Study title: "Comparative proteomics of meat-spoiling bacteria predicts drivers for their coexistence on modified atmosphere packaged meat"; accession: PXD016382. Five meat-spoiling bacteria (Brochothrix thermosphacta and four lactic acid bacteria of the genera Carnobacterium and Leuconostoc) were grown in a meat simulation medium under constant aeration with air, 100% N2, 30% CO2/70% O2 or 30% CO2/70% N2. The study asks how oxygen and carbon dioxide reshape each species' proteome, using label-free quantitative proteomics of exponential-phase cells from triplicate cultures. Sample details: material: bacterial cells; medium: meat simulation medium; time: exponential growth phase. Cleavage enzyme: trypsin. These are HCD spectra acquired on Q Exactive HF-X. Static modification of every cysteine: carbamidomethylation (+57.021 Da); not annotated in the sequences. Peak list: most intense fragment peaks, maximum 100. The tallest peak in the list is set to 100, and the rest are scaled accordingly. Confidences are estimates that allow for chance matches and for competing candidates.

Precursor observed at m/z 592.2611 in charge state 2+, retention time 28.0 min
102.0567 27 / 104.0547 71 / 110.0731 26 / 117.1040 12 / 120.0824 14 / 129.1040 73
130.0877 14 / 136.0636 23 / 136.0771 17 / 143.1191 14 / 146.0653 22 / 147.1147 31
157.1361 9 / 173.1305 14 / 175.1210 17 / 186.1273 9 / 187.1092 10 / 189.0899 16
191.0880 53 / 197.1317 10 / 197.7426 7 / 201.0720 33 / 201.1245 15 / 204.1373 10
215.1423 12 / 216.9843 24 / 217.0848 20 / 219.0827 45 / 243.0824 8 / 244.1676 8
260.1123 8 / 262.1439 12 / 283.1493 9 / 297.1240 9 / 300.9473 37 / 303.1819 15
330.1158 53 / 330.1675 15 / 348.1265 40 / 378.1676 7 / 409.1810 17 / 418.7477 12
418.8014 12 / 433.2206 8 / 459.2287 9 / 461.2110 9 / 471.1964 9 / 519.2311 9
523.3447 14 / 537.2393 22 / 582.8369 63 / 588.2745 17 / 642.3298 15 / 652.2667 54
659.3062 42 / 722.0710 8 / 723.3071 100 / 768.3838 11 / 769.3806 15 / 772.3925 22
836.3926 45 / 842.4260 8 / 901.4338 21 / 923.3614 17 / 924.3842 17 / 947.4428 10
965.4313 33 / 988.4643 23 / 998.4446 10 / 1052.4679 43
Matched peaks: imm. E (102.0567), imm. M (104.0547), y1-H2O (129.1040), y1-NH3 (130.0877), y1 (147.1147), int SE-CO (189.0899), a2 (191.0880), b2-H2O (201.0720), int SE (217.0848), b2 (219.0827), y2 (262.1439), b3-H2O (330.1158), int SEL (330.1675), b3 (348.1265), y3 (409.1810), b4 (461.2110), y4-H2O (519.2311), y4 (537.2393), y5 (652.2667), y6-CH4SO (659.3062), y6 (723.3071), y7-CH4SO (772.3925), y7 (836.3926), y8-CH4SO (901.4338), y8 (965.4313), y9-CH4SO (988.4643), y9 (1052.4679)
Interpretation: MSELADQM(ox)DK
ID confidence: 0.99
Elemental formula: C46H78N12O20S2; Mass error: +15.2 ppm; Backbone bonds with an ion: 9 of 9; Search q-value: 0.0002; Organism: Brochothrix thermosphacta; Neutral mass: 1182.508 Da